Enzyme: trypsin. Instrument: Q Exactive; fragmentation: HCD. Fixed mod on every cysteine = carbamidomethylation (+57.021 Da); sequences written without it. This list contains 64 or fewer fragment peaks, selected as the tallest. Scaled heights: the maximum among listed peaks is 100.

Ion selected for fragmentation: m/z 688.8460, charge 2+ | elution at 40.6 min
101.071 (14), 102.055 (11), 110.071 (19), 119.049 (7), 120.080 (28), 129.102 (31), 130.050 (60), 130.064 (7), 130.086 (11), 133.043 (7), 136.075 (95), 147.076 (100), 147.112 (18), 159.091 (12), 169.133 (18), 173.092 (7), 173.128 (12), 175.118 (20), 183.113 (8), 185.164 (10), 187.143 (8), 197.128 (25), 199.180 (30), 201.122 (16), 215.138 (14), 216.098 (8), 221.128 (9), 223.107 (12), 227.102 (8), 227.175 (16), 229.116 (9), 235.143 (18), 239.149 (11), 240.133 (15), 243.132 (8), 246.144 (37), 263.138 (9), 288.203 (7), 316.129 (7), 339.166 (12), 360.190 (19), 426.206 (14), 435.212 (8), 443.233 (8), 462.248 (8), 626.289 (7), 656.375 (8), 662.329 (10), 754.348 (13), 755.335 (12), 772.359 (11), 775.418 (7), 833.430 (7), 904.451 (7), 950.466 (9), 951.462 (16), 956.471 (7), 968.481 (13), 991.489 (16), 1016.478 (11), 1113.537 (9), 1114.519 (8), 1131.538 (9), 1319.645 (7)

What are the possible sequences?
1) QKWEAEPVYVQ, 99%

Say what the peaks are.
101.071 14 a1
102.055 11 E immonium
110.071 19 n/a
119.049 7 n/a
120.080 28 n/a
129.102 31 n/a
130.050 60 y1-NH3
130.064 7 n/a
130.086 11 n/a
133.043 7 n/a
136.075 95 Y immonium
147.076 100 y1
147.112 18 n/a
159.091 12 W immonium
169.133 18 int. PV-CO
173.092 7 n/a
173.128 12 n/a
175.118 20 n/a
183.113 8 n/a
185.164 10 n/a
187.143 8 n/a
197.128 25 int. PV
199.180 30 n/a
201.122 16 n/a
215.138 14 n/a
216.098 8 n/a
221.128 9 n/a
223.107 12 n/a
227.102 8 int. EP
227.175 16 n/a
229.116 9 y2-NH3
235.143 18 int. VY-CO
239.149 11 b2-H2O
240.133 15 b2-NH3
243.132 8 n/a
246.144 37 y2
263.138 9 int. VY
288.203 7 n/a
316.129 7 int. WE
339.166 12 n/a
360.190 19 int. PVY
426.206 14 n/a
435.212 8 b7^2
443.233 8 n/a
462.248 8 n/a
626.289 7 b5-NH3
656.375 8 n/a
662.329 10 n/a
754.348 13 b6-H2O
755.335 12 b6-NH3
772.359 11 b6
775.418 7 n/a
833.430 7 n/a
904.451 7 n/a
950.466 9 b8-H2O
951.462 16 b8-NH3
956.471 7 n/a
968.481 13 b8
991.489 16 n/a
1016.478 11 n/a
1113.537 9 b9-H2O
1114.519 8 b9-NH3
1131.538 9 b9
1319.645 7 n/a

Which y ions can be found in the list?
y1 and y2.

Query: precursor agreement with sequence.
The calculated m/z equals 688.8459; accordingly, the error equals +0.2 ppm.